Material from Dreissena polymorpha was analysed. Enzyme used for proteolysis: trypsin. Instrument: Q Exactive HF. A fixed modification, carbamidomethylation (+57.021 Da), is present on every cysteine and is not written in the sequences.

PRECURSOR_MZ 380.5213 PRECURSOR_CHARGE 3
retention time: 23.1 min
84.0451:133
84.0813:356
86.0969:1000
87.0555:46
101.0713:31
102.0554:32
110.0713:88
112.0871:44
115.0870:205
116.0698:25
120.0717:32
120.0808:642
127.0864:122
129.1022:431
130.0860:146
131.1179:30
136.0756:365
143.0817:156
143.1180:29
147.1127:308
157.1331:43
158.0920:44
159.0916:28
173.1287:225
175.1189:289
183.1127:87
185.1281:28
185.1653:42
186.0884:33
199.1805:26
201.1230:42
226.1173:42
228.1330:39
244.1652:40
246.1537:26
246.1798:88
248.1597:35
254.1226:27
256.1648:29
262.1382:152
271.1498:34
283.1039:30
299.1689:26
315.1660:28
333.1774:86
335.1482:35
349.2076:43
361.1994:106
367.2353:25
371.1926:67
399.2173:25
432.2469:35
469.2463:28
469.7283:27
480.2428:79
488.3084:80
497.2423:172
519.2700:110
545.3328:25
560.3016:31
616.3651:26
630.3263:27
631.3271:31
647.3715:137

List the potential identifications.
NRPEYFADK (0.99)

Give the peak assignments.
y1 +K 147.1127, y2 +D 262.1382, y3 +A 333.1774, y4 +F 480.2428, b2 +NR 271.1498, b4 +PE 497.2423, y1-18 129.1022, y1-17 130.0860, y3-18 315.1660, b2-17 254.1226, a1 87.0555, a4 469.2463, imm. E-18 84.0451, imm. K-17 84.0813, imm. E 102.0554, imm. R-17 112.0871, imm. F 120.0808, imm. Y 136.0756

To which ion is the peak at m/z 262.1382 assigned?
You are looking at y2 at m/z 262.1382, which corresponds to the last 2 residues (DK), charge 1+.

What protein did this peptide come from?
Annexin (DPMN_036687, A0A9D4RP24), residues 259 to 267.

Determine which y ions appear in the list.
y1, y2, y3 and y4.